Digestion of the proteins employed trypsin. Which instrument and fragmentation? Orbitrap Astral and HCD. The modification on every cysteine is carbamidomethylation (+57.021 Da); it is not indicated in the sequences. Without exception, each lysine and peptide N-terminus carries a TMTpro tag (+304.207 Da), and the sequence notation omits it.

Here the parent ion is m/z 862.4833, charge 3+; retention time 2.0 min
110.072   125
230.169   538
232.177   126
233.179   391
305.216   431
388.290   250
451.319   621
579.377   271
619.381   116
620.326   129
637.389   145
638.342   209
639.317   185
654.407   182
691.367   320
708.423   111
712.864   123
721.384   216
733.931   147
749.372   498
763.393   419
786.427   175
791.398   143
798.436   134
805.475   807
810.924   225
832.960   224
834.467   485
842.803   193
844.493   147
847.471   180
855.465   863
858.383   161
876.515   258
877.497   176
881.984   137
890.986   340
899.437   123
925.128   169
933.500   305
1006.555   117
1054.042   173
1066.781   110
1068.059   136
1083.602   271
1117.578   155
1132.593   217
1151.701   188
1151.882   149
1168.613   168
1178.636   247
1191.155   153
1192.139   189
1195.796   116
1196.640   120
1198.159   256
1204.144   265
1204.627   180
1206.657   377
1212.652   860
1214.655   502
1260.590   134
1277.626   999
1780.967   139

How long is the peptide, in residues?
Peptide length = 14 residues.

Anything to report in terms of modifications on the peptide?
No reportable modification.

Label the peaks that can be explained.
305.22 [whole tag] | 451.32 [y1] | 579.38 [y2] | 639.32 [b8(2+)] | 691.37 [b3] | 708.42 [y3] | 805.48 [y4] | 855.47 [b9(2+)] | 876.52 [y5] | 881.98 [b10-H2O(2+)] | 890.99 [b10(2+)] | 933.50 [b5] | 1068.06 [b13(2+)] | 1083.60 [y13(2+)] | 1260.59 [b8-NH3] | 1277.63 [b8] | 1780.97 [b10]

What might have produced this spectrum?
{"DRDLEQTDKAPEQK": "secure, 99%"}

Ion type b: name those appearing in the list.
b3, b5, b8, b9, b10 and b13.

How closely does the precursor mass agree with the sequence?
The mass error is +0.1 ppm, as the calculated m/z is 862.4832.